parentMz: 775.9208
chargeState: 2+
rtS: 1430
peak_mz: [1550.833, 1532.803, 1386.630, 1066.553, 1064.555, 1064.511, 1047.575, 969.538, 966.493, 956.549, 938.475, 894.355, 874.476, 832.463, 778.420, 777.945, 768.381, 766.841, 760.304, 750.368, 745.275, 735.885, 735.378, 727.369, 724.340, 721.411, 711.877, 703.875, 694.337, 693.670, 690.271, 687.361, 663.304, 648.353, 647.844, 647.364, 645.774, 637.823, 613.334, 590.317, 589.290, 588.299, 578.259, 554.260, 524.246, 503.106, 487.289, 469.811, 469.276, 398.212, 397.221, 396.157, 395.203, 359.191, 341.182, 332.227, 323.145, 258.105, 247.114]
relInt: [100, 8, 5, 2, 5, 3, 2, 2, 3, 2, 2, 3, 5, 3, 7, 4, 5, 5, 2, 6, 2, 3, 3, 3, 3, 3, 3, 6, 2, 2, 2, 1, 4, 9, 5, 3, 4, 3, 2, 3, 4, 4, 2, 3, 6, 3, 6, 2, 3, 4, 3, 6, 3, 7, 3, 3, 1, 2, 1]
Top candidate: KEHEALAWVKPDK
Conf.: very likely
Monoisotopic mass: 1549.8253 Da
Mass error: +1.1 ppm
Backbone bonds with an ion: 6 of 12
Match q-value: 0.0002
Protein: 8-oxo-dGTP diphosphatase (CCNA_00876, A0A0H3C810)
Residues: 101-113
Protein's organism: Caulobacter vibrioides
Measured neutral mass: 1549.827 Da
What each peak is:
ion	m/z
y3-H2O	341.18
y3	359.19
b3	395.20
y4-H2O	469.28
y4	487.29
b4	524.25
b5-NH3	578.26
y12 2+	711.88
y8	956.55
b9	1064.56
precursor	1550.83

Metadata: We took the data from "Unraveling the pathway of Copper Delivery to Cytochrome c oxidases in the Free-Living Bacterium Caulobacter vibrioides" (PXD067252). The origin of the sample is Caulobacter vibrioides NA1000. Conditions of this sample: strain: NA1000; material: whole cells. For digestion, trypsin was used. The instrument in this experiment was timsTOF Pro.